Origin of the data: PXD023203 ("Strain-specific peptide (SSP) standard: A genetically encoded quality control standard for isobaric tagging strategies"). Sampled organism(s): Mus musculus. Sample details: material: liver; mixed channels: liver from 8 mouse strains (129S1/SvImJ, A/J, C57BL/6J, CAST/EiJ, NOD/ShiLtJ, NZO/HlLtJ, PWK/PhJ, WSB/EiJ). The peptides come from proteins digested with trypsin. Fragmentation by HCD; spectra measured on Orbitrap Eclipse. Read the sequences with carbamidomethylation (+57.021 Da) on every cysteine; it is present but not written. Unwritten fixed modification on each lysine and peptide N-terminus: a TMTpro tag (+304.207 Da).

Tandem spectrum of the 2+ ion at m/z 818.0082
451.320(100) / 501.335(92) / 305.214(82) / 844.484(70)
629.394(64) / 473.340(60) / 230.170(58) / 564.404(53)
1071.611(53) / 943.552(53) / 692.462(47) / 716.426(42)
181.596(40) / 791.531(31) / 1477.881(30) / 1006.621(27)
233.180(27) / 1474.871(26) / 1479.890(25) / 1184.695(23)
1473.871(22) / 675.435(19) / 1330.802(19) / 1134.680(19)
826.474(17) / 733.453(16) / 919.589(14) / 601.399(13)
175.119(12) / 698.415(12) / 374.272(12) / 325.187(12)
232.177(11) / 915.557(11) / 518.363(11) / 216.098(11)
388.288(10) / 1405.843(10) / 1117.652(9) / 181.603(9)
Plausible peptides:
1. PVQSQVQLK | confident, 99%
Modified residues: only the fixed ones; Calculated mass: 1634.0012 Da; Share of listed intensity explained: 73%; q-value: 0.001; Source protein: Ornithine transcarbamylase, mitochondrial (Otc, P11725)
Ion assignments:
- 451.320: y1+
- 501.335: b2+
- 305.214: whole tag
- 844.484: b5+
- 629.394: b3+
- 473.340: a2+
- 564.404: y2+
- 1071.611: b7+
- 943.552: b6+
- 692.462: y3+
- 716.426: b4+
- 791.531: y4+
- 1006.621: y6+
- 1184.695: b8+
- 675.435: y3-NH3+
- 1134.680: y7+
- 826.474: b5-H2O+
- 919.589: y5+
- 601.399: a3+
- 698.415: b4-H2O+
- 374.272: a1+
- 915.557: a6+
- 216.098: QS internal
- 1117.652: y7-NH3+